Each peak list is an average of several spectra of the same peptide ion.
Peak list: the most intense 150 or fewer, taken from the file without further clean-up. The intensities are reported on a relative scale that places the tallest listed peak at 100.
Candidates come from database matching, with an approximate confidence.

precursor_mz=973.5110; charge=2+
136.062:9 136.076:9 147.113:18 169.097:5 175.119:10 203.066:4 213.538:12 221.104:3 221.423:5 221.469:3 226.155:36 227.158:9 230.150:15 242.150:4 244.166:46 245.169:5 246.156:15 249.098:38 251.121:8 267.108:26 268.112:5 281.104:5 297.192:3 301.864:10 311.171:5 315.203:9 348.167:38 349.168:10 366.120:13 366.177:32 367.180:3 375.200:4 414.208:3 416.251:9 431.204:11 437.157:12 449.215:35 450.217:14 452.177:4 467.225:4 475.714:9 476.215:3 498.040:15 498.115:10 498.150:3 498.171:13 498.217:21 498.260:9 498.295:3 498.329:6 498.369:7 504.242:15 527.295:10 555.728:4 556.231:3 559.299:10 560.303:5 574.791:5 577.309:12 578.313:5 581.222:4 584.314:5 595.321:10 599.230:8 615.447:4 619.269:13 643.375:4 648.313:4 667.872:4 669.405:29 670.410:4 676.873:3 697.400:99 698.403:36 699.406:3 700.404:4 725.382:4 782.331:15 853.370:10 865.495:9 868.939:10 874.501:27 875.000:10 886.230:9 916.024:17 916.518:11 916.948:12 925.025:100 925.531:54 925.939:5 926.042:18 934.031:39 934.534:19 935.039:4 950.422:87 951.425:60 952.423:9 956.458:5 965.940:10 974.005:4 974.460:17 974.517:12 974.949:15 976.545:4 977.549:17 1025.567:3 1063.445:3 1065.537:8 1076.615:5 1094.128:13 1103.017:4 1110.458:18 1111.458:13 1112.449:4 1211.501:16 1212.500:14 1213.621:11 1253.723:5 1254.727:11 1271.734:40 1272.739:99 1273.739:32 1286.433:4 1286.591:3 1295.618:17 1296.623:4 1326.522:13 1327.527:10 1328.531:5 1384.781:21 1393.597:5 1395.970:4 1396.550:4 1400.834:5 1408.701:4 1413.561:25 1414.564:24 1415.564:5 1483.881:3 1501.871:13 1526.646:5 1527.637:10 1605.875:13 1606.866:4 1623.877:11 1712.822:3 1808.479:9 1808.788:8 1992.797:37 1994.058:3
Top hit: EHVT(+79.97)KPVVGYIAGVTAPK, almost certain, 99%
Elemental formula: C86H141N22O27P
Monoisotopic mass: 1945.0074 Da
Intensity explained: 20%
Order taken from the database: E1-H2, T4-K5, P6-V8, G9-I11, A12-V14
Fragment assignments: 136.076 imm(Y); 147.113 y1; 226.155 y2-H2O; 227.158 y2-H2O iso1; 242.150 int(IAG); 244.166 y2; 245.169 y2 iso1; 249.098 b2-H2O; 267.108 b2; 268.112 b2 iso1; 297.192 y3-H2O; 315.203 y3; 348.167 b3-H2O; 349.168 b3-H2O iso1; 366.177 b3; 367.180 b3 iso1; 416.251 y4; 449.215 b4-H3PO4; 450.217 b4-H3PO4 iso1; 498.295 y5-NH3; 577.309 b5-H3PO4; 578.313 b5-H3PO4 iso1; 643.375 y7; 976.545 y10; 1253.723 y13-H2O; 1271.734 y13

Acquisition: Source organism: Escherichia coli. The peptide ions were fragmented by HCD.